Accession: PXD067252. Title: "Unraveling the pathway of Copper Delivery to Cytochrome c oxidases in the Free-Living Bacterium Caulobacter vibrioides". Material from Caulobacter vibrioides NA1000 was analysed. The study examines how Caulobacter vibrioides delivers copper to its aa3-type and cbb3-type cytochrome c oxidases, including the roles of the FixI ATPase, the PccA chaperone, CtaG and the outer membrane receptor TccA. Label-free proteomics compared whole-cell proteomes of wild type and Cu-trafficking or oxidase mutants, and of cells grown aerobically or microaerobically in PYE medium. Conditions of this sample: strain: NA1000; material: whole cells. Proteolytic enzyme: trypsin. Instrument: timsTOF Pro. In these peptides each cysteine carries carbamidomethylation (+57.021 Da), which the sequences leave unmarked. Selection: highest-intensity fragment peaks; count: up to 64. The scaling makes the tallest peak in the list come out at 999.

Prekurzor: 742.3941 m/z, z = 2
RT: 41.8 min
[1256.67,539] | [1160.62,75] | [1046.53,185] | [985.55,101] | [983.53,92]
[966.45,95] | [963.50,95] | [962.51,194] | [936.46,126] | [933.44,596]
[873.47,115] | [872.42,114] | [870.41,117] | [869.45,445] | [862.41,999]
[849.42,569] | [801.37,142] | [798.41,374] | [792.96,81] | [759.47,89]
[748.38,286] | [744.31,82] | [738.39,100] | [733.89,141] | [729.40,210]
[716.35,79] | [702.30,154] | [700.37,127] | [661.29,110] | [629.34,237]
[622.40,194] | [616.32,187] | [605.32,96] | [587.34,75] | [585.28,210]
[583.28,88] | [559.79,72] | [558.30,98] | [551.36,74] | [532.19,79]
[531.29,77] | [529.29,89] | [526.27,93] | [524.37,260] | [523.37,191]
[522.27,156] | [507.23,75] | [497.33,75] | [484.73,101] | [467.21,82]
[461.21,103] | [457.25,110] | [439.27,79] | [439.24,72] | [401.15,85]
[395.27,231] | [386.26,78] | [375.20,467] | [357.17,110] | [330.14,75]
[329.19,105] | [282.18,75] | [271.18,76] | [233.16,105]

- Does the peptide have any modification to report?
  None to report.

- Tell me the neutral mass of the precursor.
  1482.774 Da. Working: subtract the proton mass 1.00728 from the m/z, then multiply by 2.

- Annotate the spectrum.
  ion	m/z
y3 +PGR	329.19
y4 +Q	457.25
y7 +GYA	748.38
y8 +T	849.42
y9 +I	962.51
b3 +LFN	375.20
b4 +F	522.27
a2	233.16

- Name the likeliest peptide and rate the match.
  LFNFITGYAQPGR (probable, 85%)

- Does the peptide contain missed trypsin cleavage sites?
  The peptide contains none.

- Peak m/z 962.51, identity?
  Assignment for m/z 962.51: y9, i.e. the last 9 residues (ITGYAQPGR), charge 1+.

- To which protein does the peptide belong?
  Polyphosphate kinase (ppk1, A0A0H3C7E3), residues 512 to 524.

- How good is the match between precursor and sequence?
  Theoretical m/z 742.3883; mass error +7.9 ppm.